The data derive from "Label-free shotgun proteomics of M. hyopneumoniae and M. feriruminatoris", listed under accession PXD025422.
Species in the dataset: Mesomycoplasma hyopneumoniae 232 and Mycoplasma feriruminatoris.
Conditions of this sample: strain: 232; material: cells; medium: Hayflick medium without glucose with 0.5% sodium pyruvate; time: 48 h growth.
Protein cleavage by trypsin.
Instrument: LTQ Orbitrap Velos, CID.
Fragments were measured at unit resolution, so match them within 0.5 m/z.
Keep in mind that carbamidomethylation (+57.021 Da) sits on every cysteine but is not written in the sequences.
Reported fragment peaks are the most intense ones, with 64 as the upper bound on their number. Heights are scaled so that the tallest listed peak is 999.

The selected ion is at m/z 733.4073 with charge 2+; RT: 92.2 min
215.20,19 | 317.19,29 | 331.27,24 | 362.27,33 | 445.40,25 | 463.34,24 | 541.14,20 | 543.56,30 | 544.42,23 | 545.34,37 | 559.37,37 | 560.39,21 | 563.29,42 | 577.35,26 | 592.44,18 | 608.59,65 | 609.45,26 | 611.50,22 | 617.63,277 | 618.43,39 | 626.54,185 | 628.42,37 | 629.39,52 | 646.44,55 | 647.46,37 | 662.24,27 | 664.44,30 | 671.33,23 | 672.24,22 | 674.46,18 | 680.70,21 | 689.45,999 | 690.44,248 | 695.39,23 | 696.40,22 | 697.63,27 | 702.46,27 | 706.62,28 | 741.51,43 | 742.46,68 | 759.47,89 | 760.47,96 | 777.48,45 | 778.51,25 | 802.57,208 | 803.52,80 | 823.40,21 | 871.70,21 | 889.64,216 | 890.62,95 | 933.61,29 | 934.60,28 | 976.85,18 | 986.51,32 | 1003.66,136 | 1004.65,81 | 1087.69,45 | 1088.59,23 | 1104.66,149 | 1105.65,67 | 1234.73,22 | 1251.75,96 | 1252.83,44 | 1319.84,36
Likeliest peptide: TLFTNSLPNFAIK
Certainty: 0.99
Mods: none | Calculated mass: 1464.7977 Da | Explained intensity: 79% | Backbone bonds with an ion: 9 of 12 | From protein: Uncharacterized protein (mhp279, Q601C3) | Location: 356-368 | Measured neutral mass: 1464.800 Da
Peaks accounted for: y3+ at 331.27; y5+ at 592.44; y6+ at 689.45; y7+ at 802.57; y8+ at 889.64; y9+ at 1003.66; y10+ at 1104.66; y11+ at 1251.75; y11++ at 626.54; b2+ at 215.20; b3+ at 362.27; b4+ at 463.34; b5+ at 577.35; b6+ at 664.44; b7+ at 777.48; b12+ at 1319.84; y9-NH3+ at 986.51; y10-NH3+ at 1087.69; y11-NH3+ at 1234.73; y11-H2O++ at 617.63; b5-H2O+ at 559.37; b6-H2O+ at 646.44; b7-H2O+ at 759.47; b7-NH3+ at 760.47; y6+ M+1 at 690.44; b7+ M+1 at 778.51; y7+ M+1 at 803.52; y8+ M+1 at 890.62; y9+ M+1 at 1004.65; y10-NH3+ M+1 at 1088.59; y10+ M+1 at 1105.65; y11+ M+1 at 1252.83